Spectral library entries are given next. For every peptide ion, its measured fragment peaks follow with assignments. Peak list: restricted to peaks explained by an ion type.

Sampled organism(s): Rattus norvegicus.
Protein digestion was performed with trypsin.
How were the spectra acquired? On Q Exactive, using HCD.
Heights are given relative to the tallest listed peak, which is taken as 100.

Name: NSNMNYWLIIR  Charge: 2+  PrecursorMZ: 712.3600
159.091/11 W immonium
174.087/20 a2
175.119/37 y1
184.072/9 b2-H2O
185.056/15 b2-NH3
202.082/66 b2
218.095/8 int. NM-CO
246.090/14 int. NM
271.176/7 y2-NH3
288.202/33 y2
298.114/8 b3-H2O
299.097/8 b3-NH3
316.125/27 b3
350.148/8 int. YW
401.286/47 y3
447.164/10 b4
464.191/8 int. NYW
514.370/60 y4
700.449/94 y5
707.242/7 b6-NH3
863.511/83 y6
977.555/100 y7
1108.593/62 y8
1205.615/8 y9-NH3
1222.637/43 y9
Confidence: confident

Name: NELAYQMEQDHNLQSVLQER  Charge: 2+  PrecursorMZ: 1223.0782
244.093/57 b2
357.176/100 b3
428.215/63 b4
432.224/26 y3
731.405/29 y6
859.456/53 y7
972.551/28 y8
979.419/23 b8
1086.587/75 y9
1101.545/48 y18++
1214.568/76 p-NH3++
1338.695/49 y11
1466.742/43 y12
1595.767/46 y13
1726.824/74 y14
Confidence: confident

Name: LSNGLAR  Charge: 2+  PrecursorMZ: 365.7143
158.092/9 y1-NH3
173.128/22 a2
175.118/58 y1
183.112/6 b2-H2O
201.122/13 b2
229.129/8 y2-NH3
246.155/10 y2
416.260/24 y4
513.278/16 y5-NH3
530.302/63 y5
599.324/10 y6-H2O
600.311/15 y6-NH3
617.333/100 y6
Confidence: confident